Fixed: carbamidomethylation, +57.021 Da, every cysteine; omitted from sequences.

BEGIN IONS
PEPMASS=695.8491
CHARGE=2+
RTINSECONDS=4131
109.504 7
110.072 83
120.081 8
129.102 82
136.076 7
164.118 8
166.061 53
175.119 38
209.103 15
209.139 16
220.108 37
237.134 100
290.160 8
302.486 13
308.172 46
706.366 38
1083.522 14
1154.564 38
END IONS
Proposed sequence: VHAVYDTPFWR
ID confidence: 90%
Formula: C67H91N17O16 | Precursor error: +0.5 ppm | Share of listed intensity explained: 67% | Backbone bonds with an ion: 4 of 10 | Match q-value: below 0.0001 | Source protein: Putrescine oxidase (DC432_00935, A0A2T7WX07) | Position in protein: 330-340 | Observed mass: 1389.684 Da
Identified fragments: 110.072 immonium H, 120.081 immonium F, 136.076 immonium Y, 175.119 y1, 209.103 int(HA), 209.139 a2, 237.134 b2, 290.160 b3-H2O, 308.172 b3, 706.366 y5, 1083.522 y8, 1154.564 y9

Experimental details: Biological source: Microbacterium sp. LEw-1055. The sample: strain: Viu22. Digest: trypsin. Spectra were acquired on Q Exactive HF.